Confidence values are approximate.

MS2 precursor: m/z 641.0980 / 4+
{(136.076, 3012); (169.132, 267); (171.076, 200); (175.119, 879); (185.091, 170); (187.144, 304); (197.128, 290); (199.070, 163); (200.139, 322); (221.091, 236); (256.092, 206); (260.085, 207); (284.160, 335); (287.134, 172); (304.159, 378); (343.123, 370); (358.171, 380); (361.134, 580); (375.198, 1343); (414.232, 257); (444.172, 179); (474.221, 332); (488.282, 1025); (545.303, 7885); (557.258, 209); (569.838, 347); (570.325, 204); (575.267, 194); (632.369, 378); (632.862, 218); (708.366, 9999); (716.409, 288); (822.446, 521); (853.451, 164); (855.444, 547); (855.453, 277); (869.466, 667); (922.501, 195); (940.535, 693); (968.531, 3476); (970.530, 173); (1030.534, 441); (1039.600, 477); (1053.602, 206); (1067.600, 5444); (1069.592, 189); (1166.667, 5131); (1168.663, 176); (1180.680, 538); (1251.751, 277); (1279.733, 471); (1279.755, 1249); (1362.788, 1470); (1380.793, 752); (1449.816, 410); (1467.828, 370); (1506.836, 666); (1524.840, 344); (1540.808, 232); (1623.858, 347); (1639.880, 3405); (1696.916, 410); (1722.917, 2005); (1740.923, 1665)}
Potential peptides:
* VPSPHLSHLVVLTSGDTLYGLAER	0.99
Modified residues: none
Theoretical neutral mass: 2560.3649 Da
Mass error: -0.8 ppm
Explained intensity: 86%
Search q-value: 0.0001
Order taken from the database: V1-P2, P4-H8
Fragment assignments:
{(136.076, 3012) (imm. Y); (169.132, 267) (a2); (171.076, 200) (?); (175.119, 879) (y1); (185.091, 170) (PS internal); (187.144, 304) (?); (197.128, 290) (b2); (199.070, 163) (?); (200.139, 322) (?); (221.091, 236) (YG internal); (256.092, 206) (?); (260.085, 207) (SGD internal); (284.160, 335) (b3); (287.134, 172) (y2-NH3); (304.159, 378) (y2); (343.123, 370) (?); (358.171, 380) (y3-NH3); (361.134, 580) (TSGD internal); (375.198, 1343) (y3); (414.232, 257) (?); (444.172, 179) (?); (474.221, 332) (?); (488.282, 1025) (y4); (545.303, 7885) (y5); (557.258, 209) (?); (569.838, 347) (?); (570.325, 204) (?); (575.267, 194) (?); (632.369, 378) (?); (632.862, 218) (?); (708.366, 9999) (y6); (716.409, 288) (?); (822.446, 521) (?); (853.451, 164) (?); (855.444, 547) (b8); (855.453, 277) (?); (869.466, 667) (?); (922.501, 195) (y8); (940.535, 693) (a9); (968.531, 3476) (b9); (970.530, 173) (?); (1030.534, 441) (?); (1039.600, 477) (a10); (1053.602, 206) (?); (1067.600, 5444) (b10); (1069.592, 189) (?); (1166.667, 5131) (b11); (1168.663, 176) (?); (1180.680, 538) (?); (1251.751, 277) (a12); (1279.733, 471) (?); (1279.755, 1249) (b12); (1362.788, 1470) (b13-H2O); (1380.793, 752) (b13); (1449.816, 410) (b14-H2O); (1467.828, 370) (b14); (1506.836, 666) (b15-H2O); (1524.840, 344) (b15); (1540.808, 232) (?); (1623.858, 347) (?); (1639.880, 3405) (b16); (1696.916, 410) (?); (1722.917, 2005) (b17-H2O); (1740.923, 1665) (b17)}

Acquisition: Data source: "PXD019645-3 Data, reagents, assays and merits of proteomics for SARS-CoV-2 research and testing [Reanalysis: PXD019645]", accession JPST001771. Sample details: material: cells. Protease: trypsin. Run on Orbitrap Fusion Lumos.